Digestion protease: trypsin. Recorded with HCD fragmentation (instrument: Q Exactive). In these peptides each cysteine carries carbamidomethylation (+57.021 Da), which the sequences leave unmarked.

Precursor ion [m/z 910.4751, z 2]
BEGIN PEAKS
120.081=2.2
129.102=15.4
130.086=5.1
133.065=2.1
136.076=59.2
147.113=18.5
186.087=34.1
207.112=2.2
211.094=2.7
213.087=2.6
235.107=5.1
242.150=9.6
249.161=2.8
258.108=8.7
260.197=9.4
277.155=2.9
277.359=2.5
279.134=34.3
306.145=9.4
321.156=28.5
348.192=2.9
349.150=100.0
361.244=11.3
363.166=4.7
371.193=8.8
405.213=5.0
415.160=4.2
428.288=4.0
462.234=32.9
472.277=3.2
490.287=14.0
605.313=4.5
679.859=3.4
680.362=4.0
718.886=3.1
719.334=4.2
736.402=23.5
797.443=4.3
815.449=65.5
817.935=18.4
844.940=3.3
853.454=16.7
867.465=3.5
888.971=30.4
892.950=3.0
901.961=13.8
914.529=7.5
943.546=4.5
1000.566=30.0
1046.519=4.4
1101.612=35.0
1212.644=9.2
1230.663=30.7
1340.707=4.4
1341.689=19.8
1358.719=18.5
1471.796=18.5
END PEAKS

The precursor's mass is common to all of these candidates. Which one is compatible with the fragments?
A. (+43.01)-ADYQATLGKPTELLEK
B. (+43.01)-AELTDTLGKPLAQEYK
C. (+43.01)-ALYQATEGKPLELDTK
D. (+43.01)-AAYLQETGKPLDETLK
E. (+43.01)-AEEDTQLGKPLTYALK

Answer: D

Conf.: 90%
Matched peaks: 147.113 (y1 +K) | 260.197 (y2 +L) | 361.244 (y3 +T) | 490.287 (y4 +E) | 605.313 (y5 +D) | 815.449 (y7 +PL) | 943.546 (y8 +K) | 472.277 (y8²⁺) | 1000.566 (y9 +G) | 1101.612 (y10 +T) | 1230.663 (y11 +E) | 1358.719 (y12 +Q) | 679.859 (y12²⁺) | 1471.796 (y13 +L) | 736.402 (y13²⁺) | 817.935 (y14²⁺ +Y) | 853.454 (y15²⁺ +A) | 186.087 (b2 +(+43.01)-AA) | 349.150 (b3 +Y) | 462.234 (b4 +L) | 719.334 (b6 +QE) | 129.102 (y1-H2O) | 130.086 (y1-NH3) | 797.443 (y7-H2O) | 1212.644 (y11-H2O) | 1340.707 (y12-H2O) | 1341.689 (y12-NH3) | 844.940 (y15-NH3²⁺) | 321.156 (a3) | 901.961 (precursor-NH3²⁺) | 207.112 (internal AY-CO) | 235.107 (internal AY) | 242.150 (internal LQ) | 249.161 (internal YL-CO) | 258.108 (internal QE) | 277.155 (internal YL) | 348.192 (internal AYL) | 371.193 (internal LQE) | 405.213 (internal YLQ) | 136.076 (immonium Y) | 680.362 (y12²⁺ isotope)